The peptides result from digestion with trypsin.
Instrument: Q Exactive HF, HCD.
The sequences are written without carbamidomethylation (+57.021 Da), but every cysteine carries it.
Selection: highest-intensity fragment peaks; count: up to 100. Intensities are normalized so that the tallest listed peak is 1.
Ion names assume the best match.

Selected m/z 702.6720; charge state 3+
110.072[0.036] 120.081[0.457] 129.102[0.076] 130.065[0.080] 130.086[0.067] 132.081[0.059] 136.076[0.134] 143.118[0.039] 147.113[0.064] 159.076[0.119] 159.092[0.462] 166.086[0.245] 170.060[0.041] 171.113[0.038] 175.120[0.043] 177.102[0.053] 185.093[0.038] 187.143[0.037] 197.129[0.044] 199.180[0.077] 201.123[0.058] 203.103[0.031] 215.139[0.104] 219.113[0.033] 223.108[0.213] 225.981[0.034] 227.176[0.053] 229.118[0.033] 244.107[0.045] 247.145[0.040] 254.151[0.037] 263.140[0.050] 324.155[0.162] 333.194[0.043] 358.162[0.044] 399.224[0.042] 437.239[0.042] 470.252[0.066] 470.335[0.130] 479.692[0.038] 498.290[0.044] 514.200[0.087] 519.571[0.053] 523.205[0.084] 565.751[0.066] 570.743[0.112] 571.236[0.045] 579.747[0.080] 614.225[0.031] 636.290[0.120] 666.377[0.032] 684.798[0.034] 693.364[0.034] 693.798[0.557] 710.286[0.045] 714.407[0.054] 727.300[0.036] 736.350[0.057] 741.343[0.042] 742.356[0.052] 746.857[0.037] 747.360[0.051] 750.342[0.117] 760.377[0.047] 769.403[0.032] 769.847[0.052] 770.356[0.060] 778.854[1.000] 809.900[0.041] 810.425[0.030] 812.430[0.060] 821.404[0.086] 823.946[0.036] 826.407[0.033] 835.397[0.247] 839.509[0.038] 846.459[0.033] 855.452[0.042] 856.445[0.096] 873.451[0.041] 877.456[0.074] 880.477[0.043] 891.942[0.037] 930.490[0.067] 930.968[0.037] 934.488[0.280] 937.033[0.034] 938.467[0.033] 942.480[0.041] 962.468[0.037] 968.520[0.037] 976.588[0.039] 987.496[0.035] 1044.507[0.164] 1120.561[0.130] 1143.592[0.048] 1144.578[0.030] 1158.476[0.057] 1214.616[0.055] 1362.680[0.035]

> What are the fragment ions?
166.086 is y1; 223.108 is y2; 324.155 is y3; 437.239 is y4; 710.286 is b6; 479.692 is b8^2; 523.205 is b9^2; 1158.476 is b10; 579.747 is b10^2; 636.290 is b11^2; 693.798 is b12^2; 750.342 is b13^2; 778.854 is b14^2; 835.397 is b15^2; 891.942 is b16^2; 987.496 is y18-NH3^2; 514.200 is b9-H2O^2; 570.743 is b10-H2O^2; 571.236 is b10-NH3^2; 684.798 is b12-H2O^2; 741.343 is b13-H2O^2; 769.847 is b14-H2O^2; 962.468 is b18-NH3^2; 143.118 is int IG-CO; 159.076 is int TG; 171.113 is int IG; 187.143 is int LT-CO; 197.129 is int LT-H2O; 199.180 is int IL-CO; 201.123 is int SI; 215.139 is int LT; 227.176 is int IL; 229.118 is int LD; 399.224 is int LDIG; 110.072 is immonium H; 120.081 is immonium F; 770.356 is b14-H2O^2 isotope

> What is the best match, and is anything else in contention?
- DRDHDATM[Oxidation]SILDIGLLTGF | probable, 90%

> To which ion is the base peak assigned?
The ion b14^2 gives the peak at m/z 778.854; it corresponds to the first 14 residues (DRDHDATMSILDIG), charge 2+.